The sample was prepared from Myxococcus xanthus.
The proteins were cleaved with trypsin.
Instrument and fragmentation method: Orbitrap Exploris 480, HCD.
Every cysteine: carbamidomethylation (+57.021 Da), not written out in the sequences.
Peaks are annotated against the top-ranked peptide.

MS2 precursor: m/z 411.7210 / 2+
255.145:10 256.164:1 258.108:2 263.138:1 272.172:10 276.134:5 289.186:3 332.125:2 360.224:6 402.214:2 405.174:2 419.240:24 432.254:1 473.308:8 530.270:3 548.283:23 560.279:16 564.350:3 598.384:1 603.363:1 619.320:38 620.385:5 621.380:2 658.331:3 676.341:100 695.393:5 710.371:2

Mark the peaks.
256.164 int(LAA); 289.186 y3; 332.125 b3-H2O; 360.224 y4; 473.308 y5; 620.385 y6; 658.331 b7-H2O; 676.341 b7

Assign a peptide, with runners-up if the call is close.
* DSFLAAAK, probability 99%
Another precursor seems to contribute: FGAEFPR (2+, m/z 412.21): 272.172 y2; 276.134 b3; 405.174 b4; 419.240 y3; 548.283 y4; 619.320 y5